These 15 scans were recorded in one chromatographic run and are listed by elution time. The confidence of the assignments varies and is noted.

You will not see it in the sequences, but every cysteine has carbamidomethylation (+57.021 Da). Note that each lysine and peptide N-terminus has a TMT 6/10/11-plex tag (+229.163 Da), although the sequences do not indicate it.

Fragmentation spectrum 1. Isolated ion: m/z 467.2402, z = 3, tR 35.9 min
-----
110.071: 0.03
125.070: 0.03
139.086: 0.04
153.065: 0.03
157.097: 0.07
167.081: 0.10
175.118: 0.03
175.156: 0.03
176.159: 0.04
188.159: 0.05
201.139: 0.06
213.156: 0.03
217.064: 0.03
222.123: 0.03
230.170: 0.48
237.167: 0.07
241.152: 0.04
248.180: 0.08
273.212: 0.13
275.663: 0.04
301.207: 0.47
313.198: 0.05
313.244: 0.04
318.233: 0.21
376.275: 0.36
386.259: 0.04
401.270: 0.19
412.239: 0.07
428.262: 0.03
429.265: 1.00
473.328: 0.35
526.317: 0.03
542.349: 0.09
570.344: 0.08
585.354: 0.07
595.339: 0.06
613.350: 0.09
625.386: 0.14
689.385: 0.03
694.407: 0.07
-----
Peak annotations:
mz,ion
376.28,y1
473.33,y2
237.17,y2++
301.21,b1
429.27,b2
526.32,b3
613.35,b4
542.35,y3-H3PO4
689.39,y4-H3PO4
412.24,b2-NH3
595.34,b4-H2O
273.21,a1
401.27,a2
585.35,a4
230.17,whole tag
Best match: AQPSM[Oxidation]S[Phospho]PK [0.98]
Elemental formula: C51[13C]8H101N12[15N]2O20PS | Measured neutral mass: 1398.699 Da

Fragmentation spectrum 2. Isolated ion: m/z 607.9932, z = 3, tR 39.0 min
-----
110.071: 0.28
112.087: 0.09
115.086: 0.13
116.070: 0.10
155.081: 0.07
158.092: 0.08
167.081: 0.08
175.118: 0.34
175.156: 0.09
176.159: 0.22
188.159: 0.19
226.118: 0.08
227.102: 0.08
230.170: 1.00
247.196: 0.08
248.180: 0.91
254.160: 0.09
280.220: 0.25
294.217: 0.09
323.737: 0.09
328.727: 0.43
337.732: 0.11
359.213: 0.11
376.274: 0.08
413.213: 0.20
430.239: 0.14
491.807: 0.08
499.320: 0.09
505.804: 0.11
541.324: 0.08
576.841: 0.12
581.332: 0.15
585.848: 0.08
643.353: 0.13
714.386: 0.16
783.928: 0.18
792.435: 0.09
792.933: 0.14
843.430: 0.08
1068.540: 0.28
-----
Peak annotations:
mz,ion
175.12,y1
430.24,y4
643.35,y7
714.39,y8
843.43,y9
1068.54,y11
294.22,b1++
158.09,y1-NH3
413.21,y4-NH3
328.73,b2-H3PO4++
505.80,b5-H3PO4++
541.32,b6-H3PO4++
576.84,b7-H3PO4++
226.12,APG internal
112.09,immonium R-NH3
230.17,whole tag
Best match: KS[Phospho]PQEAAAAPGTR [0.99]
Elemental formula: C69[13C]8H131N20[15N]2O26P | Measured neutral mass: 1820.958 Da

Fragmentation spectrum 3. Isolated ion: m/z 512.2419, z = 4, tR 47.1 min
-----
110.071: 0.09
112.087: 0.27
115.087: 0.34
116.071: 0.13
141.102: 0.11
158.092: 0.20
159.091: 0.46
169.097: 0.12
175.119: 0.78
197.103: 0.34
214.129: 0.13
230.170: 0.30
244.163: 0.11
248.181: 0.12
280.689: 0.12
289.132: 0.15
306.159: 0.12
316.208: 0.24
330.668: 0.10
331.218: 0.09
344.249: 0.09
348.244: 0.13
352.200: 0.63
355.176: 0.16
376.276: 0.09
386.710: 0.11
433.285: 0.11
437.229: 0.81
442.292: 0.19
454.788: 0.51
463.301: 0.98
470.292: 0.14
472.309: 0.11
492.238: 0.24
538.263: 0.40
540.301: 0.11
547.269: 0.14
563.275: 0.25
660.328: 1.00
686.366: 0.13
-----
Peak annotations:
mz,ion
175.12,y1
306.16,y2
492.24,y3
563.28,y4
660.33,y5
330.67,y5++
437.23,y7++
538.26,y9++
331.22,b1
244.16,b2++
352.20,b4++
158.09,y1-NH3
289.13,y2-NH3
470.29,b2-NH3
686.37,b4-NH3
386.71,b5-H3PO4++
141.10,PA-CO internal
169.10,PA internal
214.13,GR internal
355.18,PAW internal
112.09,immonium R-NH3
159.09,immonium W
230.17,whole tag
Best match: TRTDS[Phospho]TSDGRPAWMR [0.65] or TRTDSTS[Phospho]DGRPAWMR [0.20] or TRTDST[Phospho]SDGRPAWMR [0.10]
The peaks do not settle the modification site.
Measured neutral mass: 2044.938 Da

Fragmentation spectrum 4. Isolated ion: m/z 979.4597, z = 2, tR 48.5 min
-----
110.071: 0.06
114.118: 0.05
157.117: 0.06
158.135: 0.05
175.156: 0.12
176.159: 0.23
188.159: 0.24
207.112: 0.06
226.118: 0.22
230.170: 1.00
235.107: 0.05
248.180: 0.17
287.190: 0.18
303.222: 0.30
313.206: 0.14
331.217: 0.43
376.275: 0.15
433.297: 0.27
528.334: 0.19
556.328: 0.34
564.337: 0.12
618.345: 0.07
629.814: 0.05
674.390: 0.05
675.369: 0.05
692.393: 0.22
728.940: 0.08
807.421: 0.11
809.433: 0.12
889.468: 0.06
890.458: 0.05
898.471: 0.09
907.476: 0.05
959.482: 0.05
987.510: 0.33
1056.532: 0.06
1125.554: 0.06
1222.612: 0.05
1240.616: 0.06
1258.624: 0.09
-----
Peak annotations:
mz,ion
376.28,y1
433.30,y2
564.34,y3
692.39,y4
807.42,y5
331.22,b1
556.33,b3
675.37,y4-NH3
890.46,y6-CH4SO
987.51,y7-CH4SO
809.43,b6-H3PO4
303.22,a1
528.33,a3
230.17,whole tag
Best match: TPQPSS[Phospho]PM[Oxidation]DQMGK [0.65] or TPQPS[Phospho]SPM[Oxidation]DQMGK [0.30]
The peaks do not settle the modification site.
Measured neutral mass: 1956.905 Da

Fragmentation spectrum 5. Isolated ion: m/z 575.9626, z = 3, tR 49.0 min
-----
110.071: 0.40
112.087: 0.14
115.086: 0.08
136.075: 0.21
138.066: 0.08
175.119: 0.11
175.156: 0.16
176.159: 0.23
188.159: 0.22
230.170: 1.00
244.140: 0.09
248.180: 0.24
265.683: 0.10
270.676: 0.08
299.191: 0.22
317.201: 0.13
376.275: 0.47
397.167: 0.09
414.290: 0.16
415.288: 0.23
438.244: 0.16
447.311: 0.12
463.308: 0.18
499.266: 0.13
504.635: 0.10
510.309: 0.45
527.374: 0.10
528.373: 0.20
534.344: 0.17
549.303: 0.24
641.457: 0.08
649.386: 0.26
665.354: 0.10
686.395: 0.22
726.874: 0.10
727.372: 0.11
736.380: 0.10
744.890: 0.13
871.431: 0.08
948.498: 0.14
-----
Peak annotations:
mz,ion
376.28,y1
463.31,y2
649.39,y3
948.50,y6
665.35,y9++
397.17,b1
112.09,immonium R-NH3
230.17,whole tag
Best match: S[Phospho]PQRPSDWSK [0.99]
Elemental formula: C67[13C]8H119N18[15N]2O24P | Measured neutral mass: 1724.866 Da

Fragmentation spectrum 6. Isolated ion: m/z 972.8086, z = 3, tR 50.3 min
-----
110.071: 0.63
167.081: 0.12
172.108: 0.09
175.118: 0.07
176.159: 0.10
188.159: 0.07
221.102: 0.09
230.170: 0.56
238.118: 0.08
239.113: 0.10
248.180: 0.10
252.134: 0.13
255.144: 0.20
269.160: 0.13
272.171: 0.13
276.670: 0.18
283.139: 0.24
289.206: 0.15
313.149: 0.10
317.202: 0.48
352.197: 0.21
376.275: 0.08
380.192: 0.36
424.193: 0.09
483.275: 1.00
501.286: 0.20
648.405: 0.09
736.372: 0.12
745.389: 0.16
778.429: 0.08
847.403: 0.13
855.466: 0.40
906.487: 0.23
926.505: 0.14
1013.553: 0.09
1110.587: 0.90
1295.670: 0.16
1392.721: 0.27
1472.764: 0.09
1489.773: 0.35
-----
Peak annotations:
mz,ion
175.12,y1
272.17,y2
172.11,y3++
855.47,y8
926.51,y9
1110.59,y11
1295.67,y13
1392.72,y14
1489.77,y15
745.39,y15++
317.20,b1
501.29,b3
255.14,y2-NH3
483.28,b3-H2O
778.43,b6-H3PO4
906.49,b7-H3PO4
289.21,a1
221.10,HT-H2O internal
239.11,HT internal
252.13,PPG internal
283.14,GQP internal
313.15,QPS internal
380.19,GQPP internal
424.19,QHTG internal
110.07,immonium H
230.17,whole tag
Best match: SPSPPT[Phospho]QHTGQPPGQPSAPSQLSAPR [0.70] or SPS[Phospho]PPTQHTGQPPGQPSAPSQLSAPR [0.15] or SPSPPTQHT[Phospho]GQPPGQPSAPSQLSAPR [0.10]
The peaks do not settle the modification site.
Measured neutral mass: 2915.404 Da

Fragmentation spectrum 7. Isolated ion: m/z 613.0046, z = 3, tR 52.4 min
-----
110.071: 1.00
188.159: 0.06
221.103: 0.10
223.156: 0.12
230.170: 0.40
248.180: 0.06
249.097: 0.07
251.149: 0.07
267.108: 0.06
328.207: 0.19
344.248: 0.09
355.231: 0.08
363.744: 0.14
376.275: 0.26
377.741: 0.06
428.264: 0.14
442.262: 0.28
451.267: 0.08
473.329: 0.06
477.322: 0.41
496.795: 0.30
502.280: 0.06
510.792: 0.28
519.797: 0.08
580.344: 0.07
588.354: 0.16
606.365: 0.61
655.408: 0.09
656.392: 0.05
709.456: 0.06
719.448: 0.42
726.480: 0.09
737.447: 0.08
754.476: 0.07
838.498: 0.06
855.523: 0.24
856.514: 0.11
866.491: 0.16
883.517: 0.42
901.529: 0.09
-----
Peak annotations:
mz,ion
376.28,y1
477.32,y2
606.37,y3
719.45,y4
856.51,y5
588.35,y3-H2O
838.50,y5-H2O
655.41,b4-H3PO4
328.21,b4-H3PO4++
754.48,b5-H3PO4
377.74,b5-H3PO4++
883.52,b6-H3PO4
442.26,b6-H3PO4++
510.79,b7-H3PO4++
580.34,parent-H3PO4+++
223.16,HL-CO internal
249.10,EH-H2O internal
251.15,HL internal
267.11,EH internal
110.07,immonium H
230.17,whole tag
Best match: RSLS[Phospho]VEHLETK [0.55] or RS[Phospho]LSVEHLETK [0.45]
The peaks do not settle the modification site.
Measured neutral mass: 1835.992 Da

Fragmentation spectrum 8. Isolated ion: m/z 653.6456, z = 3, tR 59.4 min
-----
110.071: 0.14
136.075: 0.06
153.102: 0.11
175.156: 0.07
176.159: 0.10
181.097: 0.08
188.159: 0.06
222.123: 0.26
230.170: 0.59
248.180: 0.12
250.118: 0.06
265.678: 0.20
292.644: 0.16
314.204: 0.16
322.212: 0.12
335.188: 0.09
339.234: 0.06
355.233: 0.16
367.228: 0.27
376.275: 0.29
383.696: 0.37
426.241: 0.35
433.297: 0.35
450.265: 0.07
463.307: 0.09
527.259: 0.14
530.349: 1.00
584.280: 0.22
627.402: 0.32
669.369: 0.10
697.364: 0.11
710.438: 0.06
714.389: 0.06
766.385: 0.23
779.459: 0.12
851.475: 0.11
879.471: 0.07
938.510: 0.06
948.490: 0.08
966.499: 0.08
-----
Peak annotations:
mz,ion
376.28,y1
433.30,y2
530.35,y3
265.68,y3++
627.40,y4
314.20,y4++
367.23,b1
527.26,b2
584.28,b3
292.64,b3++
697.36,b4
710.44,y5-H3PO4
766.39,b5-H3PO4
383.70,b5-H3PO4++
879.47,b6-H3PO4
966.50,b7-H3PO4
339.23,a1
669.37,a4
110.07,immonium H
230.17,whole tag
Best match: HCGLS[Phospho]LSST[Phospho]PPGK [0.80] or HCGLS[Phospho]LSS[Phospho]TPPGK [0.15]
The peaks do not settle the modification site.
Measured neutral mass: 1957.915 Da

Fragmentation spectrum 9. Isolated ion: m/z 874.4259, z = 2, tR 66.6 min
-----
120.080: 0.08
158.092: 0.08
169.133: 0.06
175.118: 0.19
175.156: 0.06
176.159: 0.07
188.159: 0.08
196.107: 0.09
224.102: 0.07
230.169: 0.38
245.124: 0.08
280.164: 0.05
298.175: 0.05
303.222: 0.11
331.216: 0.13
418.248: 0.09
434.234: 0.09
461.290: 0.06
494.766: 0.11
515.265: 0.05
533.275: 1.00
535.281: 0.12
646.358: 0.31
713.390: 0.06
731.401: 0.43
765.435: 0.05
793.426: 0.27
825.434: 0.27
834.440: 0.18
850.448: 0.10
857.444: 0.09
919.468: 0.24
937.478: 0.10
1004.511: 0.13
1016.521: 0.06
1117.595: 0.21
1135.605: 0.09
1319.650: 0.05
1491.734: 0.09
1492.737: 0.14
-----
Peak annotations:
mz,ion
175.12,y1
434.23,y4
535.28,y5
731.40,y7
331.22,b1
418.25,b2
533.28,b3
646.36,b4
793.43,b5
850.45,b6
158.09,y1-NH3
245.12,y2-NH3
713.39,y7-H2O
857.44,y9-H3PO4
1004.51,y10-H3PO4
1117.60,y11-H3PO4
1319.65,y13-H3PO4
515.27,b3-H2O
919.47,b7-H3PO4
1016.52,b8-H3PO4
303.22,a1
765.44,a5
825.43,parent-H3PO4++
280.16,PVT-H2O internal
298.18,PVT internal
120.08,immonium F
230.17,whole tag
Best match: TSDIFGS[Phospho]PVTATSR [0.98]
Elemental formula: C69[13C]4H120N18[15N]O28P | Measured neutral mass: 1746.837 Da

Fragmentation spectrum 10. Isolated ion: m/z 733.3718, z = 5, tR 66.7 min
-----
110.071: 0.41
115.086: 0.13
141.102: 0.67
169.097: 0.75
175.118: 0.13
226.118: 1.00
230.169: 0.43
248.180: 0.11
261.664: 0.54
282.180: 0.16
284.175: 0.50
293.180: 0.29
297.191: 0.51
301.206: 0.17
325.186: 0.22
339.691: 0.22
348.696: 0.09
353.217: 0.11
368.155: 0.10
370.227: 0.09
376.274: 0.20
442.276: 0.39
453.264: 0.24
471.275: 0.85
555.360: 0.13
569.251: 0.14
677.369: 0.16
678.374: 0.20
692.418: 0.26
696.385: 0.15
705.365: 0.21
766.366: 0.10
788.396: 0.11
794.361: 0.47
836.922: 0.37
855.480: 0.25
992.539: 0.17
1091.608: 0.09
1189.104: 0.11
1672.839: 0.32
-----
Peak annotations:
mz,ion
175.12,y1
442.28,y4
555.36,y5
692.42,y6
855.48,y7
992.54,y8
1091.61,y9
788.40,y13++
1672.84,y14
836.92,y14++
1189.10,y21++
301.21,b1
569.25,b3
794.36,b5
370.23,b2-H2O
471.28,b3-H3PO4
696.39,b5-H3PO4
766.37,a5
226.12,PAG internal
282.18,PAL internal
325.19,PAGV internal
353.22,PALA internal
110.07,immonium H
230.17,whole tag
Best match: AST[Phospho]PQPAPAGVPALASQHPPEEEVHYHLPVAR [0.45] or AS[Phospho]TPQPAPAGVPALASQHPPEEEVHYHLPVAR [0.40]
The peaks do not settle the modification site.
Measured neutral mass: 3661.823 Da

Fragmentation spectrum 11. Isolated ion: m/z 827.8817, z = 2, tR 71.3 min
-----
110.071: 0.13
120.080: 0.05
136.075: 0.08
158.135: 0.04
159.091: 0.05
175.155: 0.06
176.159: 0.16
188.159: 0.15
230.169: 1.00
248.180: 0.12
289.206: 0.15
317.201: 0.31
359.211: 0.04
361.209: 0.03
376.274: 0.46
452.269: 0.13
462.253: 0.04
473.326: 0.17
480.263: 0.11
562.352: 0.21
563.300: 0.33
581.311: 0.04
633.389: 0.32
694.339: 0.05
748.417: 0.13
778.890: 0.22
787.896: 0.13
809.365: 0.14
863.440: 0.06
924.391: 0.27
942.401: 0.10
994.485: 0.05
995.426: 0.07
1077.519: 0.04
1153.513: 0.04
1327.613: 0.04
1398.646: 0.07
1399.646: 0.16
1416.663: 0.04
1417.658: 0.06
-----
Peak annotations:
mz,ion
376.27,y1
562.35,y2
633.39,y3
748.42,y4
863.44,y5
994.49,y6
317.20,b1
480.26,b2
1077.52,y7-H3PO4
462.25,b2-H2O
563.30,b3-H3PO4
694.34,b4-H3PO4
809.37,b5-H3PO4
924.39,b6-H3PO4
995.43,b7-H3PO4
289.21,a1
452.27,a2
778.89,parent-H3PO4++
136.08,immonium Y
159.09,immonium W
230.17,whole tag
Best match: SYT[Phospho]MDDAWK [0.99]
Elemental formula: C65[13C]8H110N13[15N]2O24PS | Measured neutral mass: 1653.749 Da

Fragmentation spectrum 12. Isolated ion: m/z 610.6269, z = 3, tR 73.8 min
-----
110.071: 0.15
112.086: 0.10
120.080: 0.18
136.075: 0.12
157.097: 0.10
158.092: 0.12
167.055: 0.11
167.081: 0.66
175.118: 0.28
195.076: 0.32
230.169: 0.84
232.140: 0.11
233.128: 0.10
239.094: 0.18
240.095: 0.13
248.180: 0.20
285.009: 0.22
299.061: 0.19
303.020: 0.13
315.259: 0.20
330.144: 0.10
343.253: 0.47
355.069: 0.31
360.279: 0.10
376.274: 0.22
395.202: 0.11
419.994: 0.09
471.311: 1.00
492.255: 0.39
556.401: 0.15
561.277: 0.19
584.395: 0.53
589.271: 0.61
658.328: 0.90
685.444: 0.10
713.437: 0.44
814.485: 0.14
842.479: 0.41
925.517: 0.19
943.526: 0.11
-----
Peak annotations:
mz,ion
175.12,y1
232.14,y2
395.20,y3
492.26,y4
343.25,b1
471.31,b2
584.40,b3
713.44,b4
842.48,b5
943.53,b6
158.09,y1-NH3
561.28,y5-H3PO4
658.33,y6-H3PO4
925.52,b6-H2O
315.26,a1
556.40,a3
685.44,a4
814.49,a5
112.09,immonium R-NH3
136.08,immonium Y
230.17,whole tag
Best match: LQLEETMPS[Phospho]PYGR [0.99]
Elemental formula: C74[13C]4H126N18[15N]O27PS | Measured neutral mass: 1828.859 Da

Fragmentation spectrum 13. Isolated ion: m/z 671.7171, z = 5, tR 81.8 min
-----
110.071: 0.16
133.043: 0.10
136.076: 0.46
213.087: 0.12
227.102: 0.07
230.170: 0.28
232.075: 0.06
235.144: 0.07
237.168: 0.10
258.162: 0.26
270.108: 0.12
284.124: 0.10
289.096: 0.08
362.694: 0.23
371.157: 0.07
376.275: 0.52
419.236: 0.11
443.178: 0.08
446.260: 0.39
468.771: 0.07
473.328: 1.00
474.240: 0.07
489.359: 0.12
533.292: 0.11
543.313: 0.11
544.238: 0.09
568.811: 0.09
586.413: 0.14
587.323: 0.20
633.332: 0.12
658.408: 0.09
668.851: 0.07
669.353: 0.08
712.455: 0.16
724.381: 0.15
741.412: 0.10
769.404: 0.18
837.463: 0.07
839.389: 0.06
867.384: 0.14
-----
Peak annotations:
mz,ion
376.28,y1
473.33,y2
237.17,y2++
658.41,y4
544.24,b2
867.38,b5
446.26,b2-H3PO4
543.31,b3-H3PO4
769.40,b5-H3PO4
839.39,a5
213.09,PD internal
227.10,PE internal
232.08,AC internal
270.11,PGD internal
284.12,EPG internal
289.10,CQ internal
371.16,PGDT internal
443.18,PTDE internal
133.04,immonium C(cam)
136.08,immonium Y
230.17,whole tag
Best match: FS[Phospho]PPEPGDTPTDEPDALYVACQGQPK [0.60]
Measured neutral mass: 3353.549 Da

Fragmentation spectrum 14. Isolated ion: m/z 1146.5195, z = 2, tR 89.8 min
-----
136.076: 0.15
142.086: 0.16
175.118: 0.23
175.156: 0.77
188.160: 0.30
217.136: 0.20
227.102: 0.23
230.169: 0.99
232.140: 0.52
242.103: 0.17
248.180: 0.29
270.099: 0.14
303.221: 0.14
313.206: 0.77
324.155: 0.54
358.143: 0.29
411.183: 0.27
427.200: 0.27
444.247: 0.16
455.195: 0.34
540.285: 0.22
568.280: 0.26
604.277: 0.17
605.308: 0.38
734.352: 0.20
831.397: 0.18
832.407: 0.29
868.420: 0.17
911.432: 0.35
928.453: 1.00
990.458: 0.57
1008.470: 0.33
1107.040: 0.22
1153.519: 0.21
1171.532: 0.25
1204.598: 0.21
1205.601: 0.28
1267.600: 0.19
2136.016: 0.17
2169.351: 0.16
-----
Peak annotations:
mz,ion
175.12,y1
232.14,y2
605.31,y5
734.35,y6
831.40,y7
928.45,y8
1204.60,y10
411.18,b1
911.43,y8-NH3
444.25,b2-H3PO4
604.28,b3-H3PO4
990.46,b7-H3PO4
1153.52,b8-H3PO4
324.16,PPE internal
358.14,PEM internal
455.20,PPEM internal
568.28,PPEMI internal
136.08,immonium Y
230.17,whole tag
1205.60,y10 M+1
Best match: T[Phospho]MCGTLDYLPPEMIEGR [0.99]
Elemental formula: C92[13C]4H156N22[15N]O33PS3 | Measured neutral mass: 2291.024 Da

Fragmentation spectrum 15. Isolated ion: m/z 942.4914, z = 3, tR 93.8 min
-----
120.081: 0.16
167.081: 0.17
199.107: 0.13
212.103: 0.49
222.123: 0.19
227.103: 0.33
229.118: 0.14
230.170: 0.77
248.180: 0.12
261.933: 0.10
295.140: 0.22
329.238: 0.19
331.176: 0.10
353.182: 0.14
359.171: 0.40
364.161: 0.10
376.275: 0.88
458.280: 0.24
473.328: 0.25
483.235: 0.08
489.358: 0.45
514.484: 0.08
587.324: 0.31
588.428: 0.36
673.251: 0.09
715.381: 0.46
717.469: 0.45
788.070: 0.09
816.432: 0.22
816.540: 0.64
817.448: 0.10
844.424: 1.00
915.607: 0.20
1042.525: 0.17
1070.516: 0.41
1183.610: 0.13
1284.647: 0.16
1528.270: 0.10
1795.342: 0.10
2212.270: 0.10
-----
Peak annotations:
mz,ion
376.28,y1
489.36,y2
588.43,y3
717.47,y4
816.54,y5
915.61,y6
329.24,b1
458.28,b2
587.32,b3
715.38,b4
844.42,b5
1070.52,b7
1183.61,b8
1284.65,b9
816.43,a5
1042.53,a7
199.11,EP-CO internal
212.10,PN internal
227.10,EP internal
229.12,VE internal
359.17,PNF internal
120.08,immonium F
230.17,whole tag
Best match: VEEQEPELTST[Phospho]PNFVVEVIK [0.85] or VEEQEPELTS[Phospho]TPNFVVEVIK [0.15]
The peaks do not settle the modification site.
Elemental formula: C118[13C]8H204N25[15N]2O43P | Measured neutral mass: 2824.452 Da

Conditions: Derived from Homo sapiens. Experimental condition: strain: KKU-213; material: biliary tract cancer cells; extract: IMAC phosphopeptide enrichment. Proteins were subjected to digestion with trypsin. The experiment used Q Exactive as its mass spectrometer.